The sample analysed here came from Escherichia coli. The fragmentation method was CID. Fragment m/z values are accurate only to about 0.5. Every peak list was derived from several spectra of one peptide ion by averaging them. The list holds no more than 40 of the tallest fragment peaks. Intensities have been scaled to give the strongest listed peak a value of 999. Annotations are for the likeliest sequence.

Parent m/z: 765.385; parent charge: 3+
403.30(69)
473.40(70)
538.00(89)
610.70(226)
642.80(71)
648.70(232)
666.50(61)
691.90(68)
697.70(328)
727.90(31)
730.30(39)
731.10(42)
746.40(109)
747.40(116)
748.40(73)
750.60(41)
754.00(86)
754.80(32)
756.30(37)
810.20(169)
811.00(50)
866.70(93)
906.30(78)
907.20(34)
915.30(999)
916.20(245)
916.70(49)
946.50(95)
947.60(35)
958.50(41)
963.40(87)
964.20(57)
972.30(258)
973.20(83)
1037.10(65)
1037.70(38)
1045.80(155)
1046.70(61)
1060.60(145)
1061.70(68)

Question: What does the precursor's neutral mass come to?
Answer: That works out to 2293.133 Da: (m/z − 1.00728) × 3.

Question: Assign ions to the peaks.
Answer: 915.30 y16^2+; 697.70 y18^3+; 972.30 y17^2+; 648.70 y17^3+; 610.70 b11^2+ or y16^3+; 810.20 y14^2+; 1045.80 y18^2+; 1060.60 b19^2+; 747.40 b7; 946.50 b17^2+ or b9-NH3; 866.70 y15^2+; 538.00 y9^2+ or b10-NH3^2+; 963.40 b9; 748.40 b7 isotope; 403.30 y3; 731.10 y12^2+; 730.30 b7-NH3

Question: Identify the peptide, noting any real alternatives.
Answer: GFFNPIASEKEEGTRLDLDR
Confidence in the match: confident

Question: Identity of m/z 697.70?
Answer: Ion: y18^3+. m/z: 697.70. Corresponds to the last 18 residues (FNPIASEKEEGTRLDLDR), charge 3+.

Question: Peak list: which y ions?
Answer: y3, y12, y14, y15, y16, y17 and y18.